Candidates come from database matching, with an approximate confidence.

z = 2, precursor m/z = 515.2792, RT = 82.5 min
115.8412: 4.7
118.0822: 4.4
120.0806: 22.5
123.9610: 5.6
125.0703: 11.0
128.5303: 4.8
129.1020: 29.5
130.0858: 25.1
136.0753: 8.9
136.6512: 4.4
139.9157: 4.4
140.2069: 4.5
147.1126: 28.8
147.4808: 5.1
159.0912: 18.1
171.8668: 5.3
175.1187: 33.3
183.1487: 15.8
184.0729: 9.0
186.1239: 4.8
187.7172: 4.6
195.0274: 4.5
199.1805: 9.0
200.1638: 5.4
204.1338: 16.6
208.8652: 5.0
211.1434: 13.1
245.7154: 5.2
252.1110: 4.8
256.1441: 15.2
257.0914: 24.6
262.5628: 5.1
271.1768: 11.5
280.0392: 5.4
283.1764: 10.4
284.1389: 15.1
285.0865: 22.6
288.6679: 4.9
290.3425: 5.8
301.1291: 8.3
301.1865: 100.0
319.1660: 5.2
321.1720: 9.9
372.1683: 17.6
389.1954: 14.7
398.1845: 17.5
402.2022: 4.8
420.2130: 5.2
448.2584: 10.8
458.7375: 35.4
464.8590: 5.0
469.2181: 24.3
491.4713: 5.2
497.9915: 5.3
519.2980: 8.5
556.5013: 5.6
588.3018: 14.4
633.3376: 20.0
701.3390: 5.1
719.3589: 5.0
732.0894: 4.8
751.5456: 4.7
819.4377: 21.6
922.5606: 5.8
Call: LPWNAFPGK
Match probability: 70%
Competing matches: IPWNAFPGK, probability 30%
These differ only by I and L, which have the same mass.
Assigned peaks (top candidate): 120.0806 Imm-F; 129.1020 y1-H2O; 130.0858 y1-NH3; 147.1126 y1; 159.0912 Imm-W; 183.1487 a2; 186.1239 y2-H2O; 204.1338 y2; 211.1434 b2; 283.1764 y3-H2O; 301.1865 y3; 372.1683 internal WNA; 398.1845 internal PWN; 448.2584 y4; 458.7375 y8^2+; 469.2181 internal PWNA; 519.2980 y5; 633.3376 y6

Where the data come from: Taxonomy: Homo sapiens. Conditions of this sample: clinical group: histologically normal; time: adult; material: frontal cortex; extract: basic reversed-phase peptide fractionation; method: basic reversed-phase fractionation, LTQ Orbitrap Elite; fraction: 20. Fragmentation was done with HCD.